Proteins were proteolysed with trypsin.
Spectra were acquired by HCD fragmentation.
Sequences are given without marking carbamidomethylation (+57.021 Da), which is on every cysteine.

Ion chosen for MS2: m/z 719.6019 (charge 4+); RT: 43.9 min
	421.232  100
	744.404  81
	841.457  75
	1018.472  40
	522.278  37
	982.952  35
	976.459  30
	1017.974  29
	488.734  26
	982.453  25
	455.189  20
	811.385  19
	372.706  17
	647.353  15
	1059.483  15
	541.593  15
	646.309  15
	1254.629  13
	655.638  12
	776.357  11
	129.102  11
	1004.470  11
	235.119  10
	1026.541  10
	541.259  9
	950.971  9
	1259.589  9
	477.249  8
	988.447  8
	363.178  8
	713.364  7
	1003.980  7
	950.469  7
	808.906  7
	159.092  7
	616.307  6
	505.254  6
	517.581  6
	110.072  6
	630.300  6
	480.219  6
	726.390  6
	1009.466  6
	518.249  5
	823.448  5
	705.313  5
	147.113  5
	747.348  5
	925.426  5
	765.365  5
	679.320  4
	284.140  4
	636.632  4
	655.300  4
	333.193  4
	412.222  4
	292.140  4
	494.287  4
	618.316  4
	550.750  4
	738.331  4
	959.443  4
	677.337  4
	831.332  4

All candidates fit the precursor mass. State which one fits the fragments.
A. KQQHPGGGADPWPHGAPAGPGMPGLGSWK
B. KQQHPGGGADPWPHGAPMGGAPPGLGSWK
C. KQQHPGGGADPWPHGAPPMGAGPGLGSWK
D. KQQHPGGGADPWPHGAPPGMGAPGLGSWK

Result: B, KQQHPGGGADPWPHGAPMGGAPPGLGSWK. Matched ions (b and y): 19 for A, 24 for B, 18 for C and 18 for D.

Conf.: confident
Matched peaks: y8^2+ (421.232) | y7 (744.404) | y8 (841.457) | b21^2+ isotope (1018.472) | b4 (522.278) | b20^2+ isotope (982.952) | b10 (976.459) | b21^2+ (1017.974) | b10^2+ (488.734) | b20^2+ (982.453) | int PGGGAD (455.189) | b16^2+ (811.385) | y7^2+ (372.706) | y6 (647.353) | b16^3+ isotope (541.593) | int PWPHGA (646.309) | y13 (1254.629) | y1-H2O (129.102) | int HP (235.119) | y11 (1026.541) | b16^3+ (541.259) | y19^2+ isotope (950.971) | b12 (1259.589) | y4 (477.249) | int QHP (363.178) | y19^2+ (950.469) | y17^2+ (808.906) | Imm-W (159.092) | b4-NH3 (505.254) | b15^3+ (517.581) | Imm-H (110.072) | b12^2+ (630.300) | b10-NH3^2+ (480.219) | y7-H2O (726.390) | b21-NH3^2+ (1009.466) | int PWPH (518.249) | y8-H2O (823.448) | y1 (147.113) | b18^2+ (925.426) | int PW (284.140) | b20^3+ (655.300) | y2 (333.193) | int PGLGS (412.222) | int HPG (292.140) | a4 (494.287) | b10-NH3 (959.443)